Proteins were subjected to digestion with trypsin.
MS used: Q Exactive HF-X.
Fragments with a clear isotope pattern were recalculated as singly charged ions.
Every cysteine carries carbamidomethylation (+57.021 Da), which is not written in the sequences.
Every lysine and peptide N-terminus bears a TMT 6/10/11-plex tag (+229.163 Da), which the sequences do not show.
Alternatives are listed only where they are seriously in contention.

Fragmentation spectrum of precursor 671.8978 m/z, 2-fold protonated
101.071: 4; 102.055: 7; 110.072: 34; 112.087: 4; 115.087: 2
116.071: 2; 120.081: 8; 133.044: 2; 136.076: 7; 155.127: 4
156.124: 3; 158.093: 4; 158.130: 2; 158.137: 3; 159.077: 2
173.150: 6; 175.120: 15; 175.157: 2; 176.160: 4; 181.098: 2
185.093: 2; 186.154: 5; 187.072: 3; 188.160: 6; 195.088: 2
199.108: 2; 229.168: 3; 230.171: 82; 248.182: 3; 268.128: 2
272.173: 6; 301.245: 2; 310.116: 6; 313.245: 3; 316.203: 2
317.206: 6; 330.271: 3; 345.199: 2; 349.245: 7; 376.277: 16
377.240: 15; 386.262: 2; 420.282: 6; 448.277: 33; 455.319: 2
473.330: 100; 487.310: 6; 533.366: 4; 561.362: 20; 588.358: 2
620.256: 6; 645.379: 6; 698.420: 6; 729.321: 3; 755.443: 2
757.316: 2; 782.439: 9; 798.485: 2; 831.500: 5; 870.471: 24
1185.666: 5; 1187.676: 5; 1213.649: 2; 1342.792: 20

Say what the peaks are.
376.277 (y_1 +K), 473.330 (y_2 +P), 588.358 (y_3 +D), 645.379 (y_4 +G), 782.439 (y_5 +H), 377.240 (b_1 +F), 448.277 (b_2 +A), 561.362 (b_3 +I), 698.420 (b_4 +H), 755.443 (b_5 +G), 870.471 (b_6 +D), 455.319 (y_2-18), 349.245 (a_1), 420.282 (a_2), 533.366 (a_3), 1342.792 (parent), 195.088 (int HG), 310.116 (int HGD), 110.072 (immonium H), 120.081 (immonium F), 230.171 (intact tag)

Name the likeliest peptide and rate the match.
FAIHGDPK
Match probability: 99%

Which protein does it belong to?
Tubulin polymerization-promoting protein family member 3 (TPPP3, Q9BW30), residues 17 to 24.